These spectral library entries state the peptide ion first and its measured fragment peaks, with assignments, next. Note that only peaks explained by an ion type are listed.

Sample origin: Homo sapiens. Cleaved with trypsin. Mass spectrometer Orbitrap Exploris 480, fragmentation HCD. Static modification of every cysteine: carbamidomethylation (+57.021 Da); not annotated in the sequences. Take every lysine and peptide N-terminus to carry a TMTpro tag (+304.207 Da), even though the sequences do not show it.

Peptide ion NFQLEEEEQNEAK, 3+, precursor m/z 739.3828
120.081 30 imm(F)
305.215 39 cleaved tag
419.258 51 b1
451.320 88 y1
522.357 73 y2
566.326 33 b2
651.400 22 y3
694.385 100 b3
765.444 16 y4
807.469 36 b4
936.511 35 b5
1065.554 17 b6
Conf.: secure, 99%

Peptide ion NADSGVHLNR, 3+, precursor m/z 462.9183
110.071 100 imm(H)
112.087 6 imm(R-17)
158.092 8 y1-17
175.119 34 y1
223.155 14 int HL-28
228.134 3 int LN
237.134 4 int VH
251.150 15 int HL
270.156 58 y4^2
272.135 12 y2-17
289.161 21 y2
294.156 5 int GVH
305.214 11 cleaved tag
381.187 5 int SGVH
383.203 3 y7-17^2
385.219 7 y3-17
391.717 7 y7^2
402.246 53 y3
419.257 44 b1
490.294 27 b2
522.278 11 y4-17
539.304 59 y4
605.321 35 b3
638.373 7 y5
692.352 10 b4
695.394 14 y6
721.380 4 a5
731.362 5 b5-18
749.374 30 b5
782.426 18 y7
820.450 5 a6
848.443 6 b6
897.452 8 y8
968.490 6 y9
Conf.: secure, 99%

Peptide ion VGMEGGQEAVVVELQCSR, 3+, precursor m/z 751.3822
115.050 22 int GG
158.092 12 y1-17
171.149 19 int VV-28
175.119 39 y1
186.087 25 int GQ
199.144 16 int VV
229.118 12 int VE
243.109 30 int GGQ
258.108 25 int QE
262.151 12 y2
305.214 40 cleaved tag
372.151 12 int EGGQ
404.283 36 b1
405.155 13 y3-17
422.182 18 y3
461.304 37 b2
550.241 24 y4
592.345 82 b3
663.324 43 y5
721.387 100 b4
778.409 46 b5
792.366 54 y6
835.430 50 b6
891.435 73 y7
963.490 27 b7
990.504 78 y8
1089.572 31 y9
1092.528 12 b8
1160.610 15 y10
1163.568 18 b9
Conf.: secure, 99%

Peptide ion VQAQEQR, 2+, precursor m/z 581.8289
112.087 14 imm(R-17)
158.093 23 y1-17
175.119 74 y1
285.167 6 y2-18
286.151 22 y2-17
303.178 100 y2
305.215 19 cleaved tag
311.135 13 int AQE-18
328.162 14 int QAQ
329.146 5 int AQE
376.288 20 a1
404.283 42 b1
415.194 5 y3-17
432.220 6 y3
457.204 6 int QAQE
532.342 42 b2
543.252 5 y4-17
560.278 8 y4
575.385 5 a3
603.379 30 b3
631.316 16 y5
703.444 7 a4
731.438 20 b4
742.348 9 y6-17
759.375 19 y6
832.486 6 a5
860.481 14 b5
Conf.: secure, 99%